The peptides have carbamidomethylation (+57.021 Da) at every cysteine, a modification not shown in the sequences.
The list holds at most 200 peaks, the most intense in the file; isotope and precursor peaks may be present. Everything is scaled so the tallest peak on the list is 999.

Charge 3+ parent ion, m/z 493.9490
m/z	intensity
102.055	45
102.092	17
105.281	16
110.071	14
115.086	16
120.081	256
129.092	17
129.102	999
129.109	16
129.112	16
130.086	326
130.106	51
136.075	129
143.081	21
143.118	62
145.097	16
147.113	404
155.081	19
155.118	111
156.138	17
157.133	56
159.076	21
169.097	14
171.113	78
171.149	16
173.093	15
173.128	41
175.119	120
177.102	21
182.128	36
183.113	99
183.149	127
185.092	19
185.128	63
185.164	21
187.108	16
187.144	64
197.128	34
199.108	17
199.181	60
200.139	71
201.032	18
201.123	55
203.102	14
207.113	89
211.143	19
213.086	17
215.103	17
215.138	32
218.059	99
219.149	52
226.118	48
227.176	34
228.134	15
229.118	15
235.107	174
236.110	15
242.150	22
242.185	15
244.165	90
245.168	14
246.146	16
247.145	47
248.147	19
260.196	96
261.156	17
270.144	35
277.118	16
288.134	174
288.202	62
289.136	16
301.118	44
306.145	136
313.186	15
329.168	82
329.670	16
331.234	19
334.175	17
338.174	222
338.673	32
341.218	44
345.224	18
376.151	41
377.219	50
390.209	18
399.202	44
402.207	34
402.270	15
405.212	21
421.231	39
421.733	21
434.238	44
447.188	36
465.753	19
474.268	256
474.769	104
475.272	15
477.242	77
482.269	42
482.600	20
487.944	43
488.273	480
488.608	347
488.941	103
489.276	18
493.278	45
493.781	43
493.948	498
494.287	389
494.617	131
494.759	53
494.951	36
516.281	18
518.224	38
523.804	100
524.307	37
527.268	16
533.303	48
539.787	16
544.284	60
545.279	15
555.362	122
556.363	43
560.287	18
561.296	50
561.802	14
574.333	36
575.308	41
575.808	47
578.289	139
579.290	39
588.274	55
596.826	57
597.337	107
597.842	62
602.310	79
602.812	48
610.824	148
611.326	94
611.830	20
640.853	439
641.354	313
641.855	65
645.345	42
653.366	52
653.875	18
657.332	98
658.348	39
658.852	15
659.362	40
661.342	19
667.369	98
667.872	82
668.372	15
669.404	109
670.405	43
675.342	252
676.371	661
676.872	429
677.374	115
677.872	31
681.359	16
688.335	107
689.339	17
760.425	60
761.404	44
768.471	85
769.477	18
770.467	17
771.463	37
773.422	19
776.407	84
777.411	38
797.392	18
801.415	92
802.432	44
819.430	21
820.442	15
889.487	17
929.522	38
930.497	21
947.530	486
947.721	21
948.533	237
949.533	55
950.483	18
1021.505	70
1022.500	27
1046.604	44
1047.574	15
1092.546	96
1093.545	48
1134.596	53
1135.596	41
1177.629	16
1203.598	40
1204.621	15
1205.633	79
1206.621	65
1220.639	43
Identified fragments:
| m/z | ion |
|---|---|
| 129.102 | y1-H2O |
| 676.371 | y12 2+ |
| 493.948 | parent 3+ |
| 947.530 | y8 |
| 488.273 | parent-NH3 3+ |
| 640.853 | y11 2+ |
| 676.872 | y12 2+ iso1 |
| 147.113 | y1 |
| 494.287 | parent 3+ iso1 |
| 488.608 | parent-NH3 3+ iso1 |
| 130.086 | y1-NH3 |
| 641.354 | y11 2+ iso1 |
| 474.268 | y8 2+ |
| 120.081 | F immonium |
| 948.533 | y8 iso1 |
| 235.107 | int(SF) |
| 288.134 | int(ASF-H2O) |
| 610.824 | b11 2+ |
| 306.145 | int(ASF) |
| 494.617 | parent 3+ iso2 |
| 136.075 | Y immonium |
| 677.374 | y12 2+ iso2 |
| 669.404 | y6-H2O |
| 597.337 | y10 2+ |
| 474.769 | y8 2+ iso1 |
| 488.941 | parent-NH3 3+ iso2 |
| 523.804 | y9 2+ |
| 183.113 | b2-NH3 |
| 667.369 | b12 2+ |
| 260.196 | y2 |
| 611.326 | b11 2+ iso1 |
| 207.113 | int(SF-CO) |
| 667.872 | b12 2+ iso1 |
| 602.310 | b11-NH3 2+ |
| 200.139 | b2 |
| 641.855 | y11 2+ iso2 |
| 185.128 | int(AL) |
| 597.842 | y10 2+ iso1 |
| 157.133 | int(AL-CO) |
| 949.533 | y8 iso2 |
| 219.149 | int(FV-CO) |
| 533.303 | b5 |
| 602.812 | b11-NH3 2+ iso1 |
| 247.145 | int(FV) |
| 575.808 | b10 2+ iso1 |
| 102.055 | E immonium |
| 1046.604 | y9 |
| 434.238 | b4 |
| 1220.639 | b11 |
| 670.405 | y6-H2O iso1 |
| 487.944 | parent-H2O 3+ |
| 575.308 | b10 2+ |
| 929.522 | y8-H2O |
| 524.307 | y9 2+ iso1 |
| 182.128 | b2-H2O |
| 494.951 | parent 3+ iso3 |
| 270.144 | b3-NH3 |
| 197.128 | int(VP) |
| 677.872 | y12 2+ iso3 |
| 930.497 | y8-NH3 |
| 143.081 | int(AA) |
| 405.212 | int(ASFV) |
| 159.076 | int(AS) |
| 611.830 | b11 2+ iso2 |
| 331.234 | y3 |
| 248.147 | int(FV) iso1 |
| 465.753 | y8-NH3 2+ |
| 516.281 | b5-NH3 |
| 489.276 | parent-NH3 3+ iso3 |
| 334.175 | int(SFV) |
| 115.086 | int(AA-CO) |
| 289.136 | int(ASF-H2O) iso1 |
| 129.112 | R immonium |
| 539.787 | b9 2+ |
| 668.372 | b12 2+ iso2 |
| 242.185 | y2-H2O |
| 475.272 | y8 2+ iso2 |
| 402.270 | y4 |
| 236.110 | int(SF) iso1 |
Assignment: KASFVPYREAALK
Confidence: very strong
Modifications: none | Formula: C69H110N18O18 | Precursor error: +0.4 ppm | Backbone bonds with an ion: 9 of 12 | Observed mass: 1478.825 Da

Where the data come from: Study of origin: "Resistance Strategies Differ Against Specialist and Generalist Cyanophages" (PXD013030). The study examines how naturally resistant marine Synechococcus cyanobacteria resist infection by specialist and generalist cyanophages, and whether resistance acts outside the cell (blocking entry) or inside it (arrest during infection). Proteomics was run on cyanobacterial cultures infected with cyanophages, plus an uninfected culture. The proteins were cleaved with trypsin. The instrument in this experiment was Q Exactive; ions were fragmented by HCD.